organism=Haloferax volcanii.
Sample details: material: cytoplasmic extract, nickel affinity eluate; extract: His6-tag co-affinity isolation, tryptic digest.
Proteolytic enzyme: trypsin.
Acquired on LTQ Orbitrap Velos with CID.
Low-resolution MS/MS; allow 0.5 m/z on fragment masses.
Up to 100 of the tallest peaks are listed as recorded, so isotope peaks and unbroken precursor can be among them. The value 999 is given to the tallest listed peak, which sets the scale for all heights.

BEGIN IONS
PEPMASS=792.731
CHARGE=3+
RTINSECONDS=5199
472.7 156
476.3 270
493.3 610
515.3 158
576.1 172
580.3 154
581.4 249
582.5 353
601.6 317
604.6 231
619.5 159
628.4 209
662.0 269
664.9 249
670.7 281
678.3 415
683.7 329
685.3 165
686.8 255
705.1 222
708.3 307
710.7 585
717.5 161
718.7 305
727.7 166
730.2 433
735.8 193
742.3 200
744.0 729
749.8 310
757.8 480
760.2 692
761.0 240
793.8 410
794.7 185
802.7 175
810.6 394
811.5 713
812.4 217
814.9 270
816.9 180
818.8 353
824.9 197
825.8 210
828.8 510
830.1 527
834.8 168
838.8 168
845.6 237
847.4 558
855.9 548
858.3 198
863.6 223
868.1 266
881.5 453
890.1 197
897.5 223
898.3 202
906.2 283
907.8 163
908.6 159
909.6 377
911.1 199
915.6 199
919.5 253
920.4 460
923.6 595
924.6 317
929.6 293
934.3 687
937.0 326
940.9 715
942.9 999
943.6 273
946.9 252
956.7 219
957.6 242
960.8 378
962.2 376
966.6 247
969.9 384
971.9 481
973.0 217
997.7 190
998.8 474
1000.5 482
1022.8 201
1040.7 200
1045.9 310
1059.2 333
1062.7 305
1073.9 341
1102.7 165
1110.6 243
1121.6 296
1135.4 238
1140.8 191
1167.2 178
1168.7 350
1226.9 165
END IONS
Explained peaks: 493.3 y5, 580.3 y6, 810.6 y8, 923.6 y9, 1022.8 y10, 628.4 b6, 1168.7 b11, 678.3 b13^2+, 727.7 b14^2+, 834.8 b16^2+, 942.9 b18^2+, 924.6 y9 13C
Putative IDs:
1. VLDSRGNPTVEADVLTESGGFGR (almost certain)
Modifications: none | Formula: C100H162N30O37 | Calculated monoisotopic mass: 2375.1717 Da | Intensity explained: 15% | Measured neutral mass: 2375.171 Da